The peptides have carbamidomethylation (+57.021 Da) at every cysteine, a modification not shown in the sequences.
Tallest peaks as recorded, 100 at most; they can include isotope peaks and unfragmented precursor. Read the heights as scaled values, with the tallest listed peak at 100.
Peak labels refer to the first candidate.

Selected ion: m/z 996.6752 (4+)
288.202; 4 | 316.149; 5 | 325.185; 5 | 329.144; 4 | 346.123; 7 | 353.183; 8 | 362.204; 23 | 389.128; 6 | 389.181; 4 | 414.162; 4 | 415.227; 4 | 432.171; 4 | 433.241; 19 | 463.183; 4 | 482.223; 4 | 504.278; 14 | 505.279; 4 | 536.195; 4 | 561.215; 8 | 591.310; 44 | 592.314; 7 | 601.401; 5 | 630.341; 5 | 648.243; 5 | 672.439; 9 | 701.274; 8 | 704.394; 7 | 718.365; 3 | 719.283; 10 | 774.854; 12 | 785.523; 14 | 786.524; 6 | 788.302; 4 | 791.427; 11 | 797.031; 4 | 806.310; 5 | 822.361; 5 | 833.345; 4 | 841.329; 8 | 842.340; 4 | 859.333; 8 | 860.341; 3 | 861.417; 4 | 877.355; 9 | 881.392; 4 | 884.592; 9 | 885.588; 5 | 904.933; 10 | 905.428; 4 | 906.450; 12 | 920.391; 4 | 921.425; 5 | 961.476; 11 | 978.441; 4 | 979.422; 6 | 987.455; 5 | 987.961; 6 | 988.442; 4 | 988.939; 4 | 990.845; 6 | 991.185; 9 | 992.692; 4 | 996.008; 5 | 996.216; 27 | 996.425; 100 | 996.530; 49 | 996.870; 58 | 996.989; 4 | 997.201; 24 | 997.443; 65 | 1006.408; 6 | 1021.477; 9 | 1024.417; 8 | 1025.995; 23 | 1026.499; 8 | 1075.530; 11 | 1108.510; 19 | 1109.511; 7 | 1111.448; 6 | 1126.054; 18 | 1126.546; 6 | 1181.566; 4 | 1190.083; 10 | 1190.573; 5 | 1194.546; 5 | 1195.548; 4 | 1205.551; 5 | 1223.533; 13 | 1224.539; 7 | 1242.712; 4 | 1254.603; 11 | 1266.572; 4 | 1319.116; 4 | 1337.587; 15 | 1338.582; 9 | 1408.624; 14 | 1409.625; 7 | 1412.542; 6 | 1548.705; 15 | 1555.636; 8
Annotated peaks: y3 at 362.204, y4 at 433.241, y5 at 504.278, y6 at 591.310, y7 at 704.394, y8 at 791.427, y9 at 906.450, y10 at 1021.477, y11 at 1108.510, y12 at 1223.533, y13 at 1337.587, y14 at 1408.624, y15 at 1555.636, b4 at 432.171, b5 at 561.215, b6 at 648.243, b7 at 719.283, b8 at 806.310, b9 at 877.355, b10 at 1024.417, b11 at 1111.448, b14 at 1412.542, y4-18 at 415.227, y16-18^2 at 833.345, b4-18 at 414.162, b7-18 at 701.274, b8-18 at 788.302, b9-18 at 859.333, b10-18 at 1006.408, a10 at 996.425, internal-SID at 316.149, internal-AEQ at 329.144, internal-SEE at 346.123, internal-SADD at 389.128, internal-DLM(ox)S at 463.183, y5 iso1 at 505.279, y6 iso1 at 592.314, b9-18 iso1 at 860.341, y11 iso1 at 1109.511, y12 iso1 at 1224.539, y13 iso1 at 1338.582, y14 iso1 at 1409.625
Leading candidate: SQSEESASAFSADDLM(ox)SIDLAEQM(ox)ANDSDDSISAATNK, confident, 99%
Elemental formula: C158H251N43O73S2
Calculated monoisotopic mass: 3982.6692 Da
Error: +0.6 ppm
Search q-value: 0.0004
Precursor neutral mass: 3982.672 Da
Stretches of unproven order: S1-E4, A12-D14, L15-Q23, T36-K38

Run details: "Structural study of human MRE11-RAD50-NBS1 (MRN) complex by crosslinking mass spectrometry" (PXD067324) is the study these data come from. Organism: Homo sapiens. Sample details: material: purified recombinant MRN complex with ATM and DNA; strain: Expi293F (expression host); treatment: BS3 crosslinking with 80 bp dsDNA, ATP and ATM; extract: in-gel trypsin digest. Protease used: trypsin. Run on Orbitrap Exploris 480. These are deconvoluted peaks, so an ion of higher charge, the precursor included, can appear at its 1+ m/z.